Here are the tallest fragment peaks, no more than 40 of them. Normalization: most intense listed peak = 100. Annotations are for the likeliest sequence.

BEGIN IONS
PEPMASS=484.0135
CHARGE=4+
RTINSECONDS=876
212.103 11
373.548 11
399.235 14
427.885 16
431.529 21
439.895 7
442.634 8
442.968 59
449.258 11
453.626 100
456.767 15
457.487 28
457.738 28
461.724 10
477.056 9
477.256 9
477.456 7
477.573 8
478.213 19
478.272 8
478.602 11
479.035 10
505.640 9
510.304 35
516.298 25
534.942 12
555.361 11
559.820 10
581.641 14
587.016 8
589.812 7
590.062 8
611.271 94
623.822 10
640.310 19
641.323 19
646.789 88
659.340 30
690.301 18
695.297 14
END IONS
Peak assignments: no assignments
Shortlist: unidentified
Neutral mass: 1932.025 Da

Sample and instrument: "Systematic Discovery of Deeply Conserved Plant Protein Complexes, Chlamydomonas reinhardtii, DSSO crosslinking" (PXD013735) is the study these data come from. Sample species: Chlamydomonas reinhardtii. Recorded for this sample: run type: fraction series; strain: UTEX 90; material: whole-cell native extract; treatment: DSSO crosslinking (0.5 mM, 1 hour); extract: size exclusion chromatography fraction of native extract; fraction: SEC fraction 13. Digest: chymotrypsin. Setup: Orbitrap Fusion Lumos, CID.